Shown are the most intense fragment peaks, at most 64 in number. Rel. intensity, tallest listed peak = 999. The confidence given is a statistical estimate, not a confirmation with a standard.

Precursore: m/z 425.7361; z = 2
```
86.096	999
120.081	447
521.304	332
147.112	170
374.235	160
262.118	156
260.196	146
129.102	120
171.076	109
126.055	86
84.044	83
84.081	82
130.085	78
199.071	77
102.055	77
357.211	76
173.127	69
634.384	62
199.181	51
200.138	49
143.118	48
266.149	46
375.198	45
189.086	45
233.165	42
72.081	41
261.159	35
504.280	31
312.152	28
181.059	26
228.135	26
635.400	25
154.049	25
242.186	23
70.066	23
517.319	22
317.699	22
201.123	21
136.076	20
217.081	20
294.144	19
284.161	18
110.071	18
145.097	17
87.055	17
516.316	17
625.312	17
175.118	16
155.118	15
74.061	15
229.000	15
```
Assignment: ESLFNLK
Certainty: firm
Modified residues: none
Precursor mass error: -2.3 ppm
Share of listed intensity explained: 82%
Cleavages seen: 5 of 6
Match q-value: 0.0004
Marked peaks:
147.112	y1
260.196	y2
374.235	y3
521.304	y4
261.159	y4 2+
634.384	y5
317.699	y5 2+
217.081	b2
129.102	y1-H2O
130.085	y1-NH3
242.186	y2-H2O
357.211	y3-NH3
504.280	y4-NH3
199.071	b2-H2O
312.152	b3-H2O
102.055	a1
189.086	a2
173.127	int SL-CO
200.138	int NL-CO
201.123	int SL
228.135	int NL
262.118	int FN
84.044	immonium E-H2O
84.081	immonium K-NH3
86.096	immonium L/I
87.055	immonium N
120.081	immonium F

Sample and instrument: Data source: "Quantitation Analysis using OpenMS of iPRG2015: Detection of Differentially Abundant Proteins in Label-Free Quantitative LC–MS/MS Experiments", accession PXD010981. Source species: Saccharomyces cerevisiae. The sample: strain: S288c (ATCC 204508); material: tryptic digest of whole cells with spiked-in protein digests; spike-in mixture: sample 1. For digestion, trypsin was used. How were the spectra acquired? On Q Exactive, using HCD.